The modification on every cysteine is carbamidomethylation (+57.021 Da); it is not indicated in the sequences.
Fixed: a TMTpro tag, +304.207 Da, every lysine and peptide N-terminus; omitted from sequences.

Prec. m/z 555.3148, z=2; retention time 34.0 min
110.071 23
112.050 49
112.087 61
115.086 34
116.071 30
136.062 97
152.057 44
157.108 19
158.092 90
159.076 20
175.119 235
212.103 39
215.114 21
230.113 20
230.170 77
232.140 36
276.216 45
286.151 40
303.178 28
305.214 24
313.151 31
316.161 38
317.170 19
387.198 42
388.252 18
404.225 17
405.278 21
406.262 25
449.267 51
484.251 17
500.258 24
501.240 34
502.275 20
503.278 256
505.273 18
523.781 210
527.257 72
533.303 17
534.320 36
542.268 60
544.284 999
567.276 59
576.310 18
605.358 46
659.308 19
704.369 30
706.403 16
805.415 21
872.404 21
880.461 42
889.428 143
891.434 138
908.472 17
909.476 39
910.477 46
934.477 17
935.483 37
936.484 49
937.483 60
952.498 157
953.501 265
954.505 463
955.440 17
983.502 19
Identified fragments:
m/z 112.087: imm(R-NH3)
m/z 157.108: y1-H2O
m/z 158.092: y1-NH3
m/z 175.119: y1
m/z 286.151: y3-NH3
m/z 303.178: y3
m/z 305.214: cleaved tag
m/z 387.198: y4-NH3
m/z 404.225: y4
m/z 406.262: b1
m/z 505.273: y5
m/z 534.320: b2
m/z 576.310: y6
m/z 605.358: b3
m/z 704.369: y7
m/z 706.403: b4
Candidate peptides: {"TQATTGAR": "90%"}
PTMs: only the fixed ones
Theoretical neutral mass: 1108.6161 Da
Matched intensity: 16%
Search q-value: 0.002
Species: Homo sapiens
Measured neutral mass: 1108.615 Da
Order taken from the database: G6-A7

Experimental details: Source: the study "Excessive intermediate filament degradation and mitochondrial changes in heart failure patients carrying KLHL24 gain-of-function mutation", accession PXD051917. The sample was prepared from Homo sapiens. The study asks how a gain-of-function mutation in the ubiquitin ligase adaptor KLHL24 causes heart failure. It compares patient-derived induced pluripotent stem cell cardiomyocytes carrying the mutation with gene-repaired isogenic controls by TMT proteomics, and patient left ventricle tissue with control tissue by label-free proteomics. Proteins were cut into peptides with trypsin. For these measurements the instrument was Orbitrap Exploris 480 and fragmentation was done by HCD.